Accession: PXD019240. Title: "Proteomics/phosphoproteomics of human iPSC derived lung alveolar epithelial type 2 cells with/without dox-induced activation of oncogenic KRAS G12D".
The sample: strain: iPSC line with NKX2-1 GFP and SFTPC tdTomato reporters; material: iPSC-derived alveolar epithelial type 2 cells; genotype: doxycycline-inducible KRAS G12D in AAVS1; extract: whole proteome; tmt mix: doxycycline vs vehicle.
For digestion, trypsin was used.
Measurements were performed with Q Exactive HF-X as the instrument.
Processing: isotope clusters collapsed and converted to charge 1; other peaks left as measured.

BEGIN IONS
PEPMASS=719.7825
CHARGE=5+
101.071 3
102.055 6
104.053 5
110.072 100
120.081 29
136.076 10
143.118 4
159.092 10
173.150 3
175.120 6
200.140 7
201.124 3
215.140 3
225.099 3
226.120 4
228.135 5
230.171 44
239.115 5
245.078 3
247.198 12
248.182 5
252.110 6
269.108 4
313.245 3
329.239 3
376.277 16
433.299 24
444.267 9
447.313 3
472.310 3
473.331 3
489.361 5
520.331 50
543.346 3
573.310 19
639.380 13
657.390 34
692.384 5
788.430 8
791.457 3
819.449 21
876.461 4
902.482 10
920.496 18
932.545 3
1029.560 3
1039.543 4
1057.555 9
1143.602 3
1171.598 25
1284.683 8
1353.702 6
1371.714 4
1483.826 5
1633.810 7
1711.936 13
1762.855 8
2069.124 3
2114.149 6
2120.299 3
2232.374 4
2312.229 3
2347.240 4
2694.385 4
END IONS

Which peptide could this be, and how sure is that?
(tmt)-VDEFVTHNLSFDEINK(tmt)AFELMHSGK(tmt) (prob. 0.99)

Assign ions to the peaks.
376.277 [y1], 433.299 [y2], 520.331 [y3], 657.390 [y4], 788.430 [y5], 329.239 [b1], 444.267 [b2], 573.310 [b3], 819.449 [b5], 920.496 [b6], 1057.555 [b7], 1171.598 [b8], 1284.683 [b9], 1371.714 [b10], 1633.810 [b12], 1762.855 [b13], 2347.240 [b16], 2694.385 [b19], 639.380 [y4-H2O], 902.482 [b6-H2O], 1039.543 [b7-H2O], 1353.702 [b10-H2O], 791.457 [a5], 1029.560 [a7], 1143.602 [a8], 200.140 [int. NL-CO], 201.124 [int. VT], 225.099 [int. HS], 228.135 [int. NL], 239.115 [int. TH], 245.078 [int. DE], 252.110 [int. HN], 269.108 [int. MH], 472.310 [int. NK(tmt)], 543.346 [int. NK(tmt)A], 102.055 [immonium E], 104.053 [immonium M], 110.072 [immonium H], 120.081 [immonium F], 230.171 [tag ion]

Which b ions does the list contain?
b1, b2, b3, b5, b6, b7, b8, b9, b10, b12, b13, b16 and b19.

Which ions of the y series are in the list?
y1, y2, y3, y4 and y5.

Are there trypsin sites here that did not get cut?
1, namely after K16.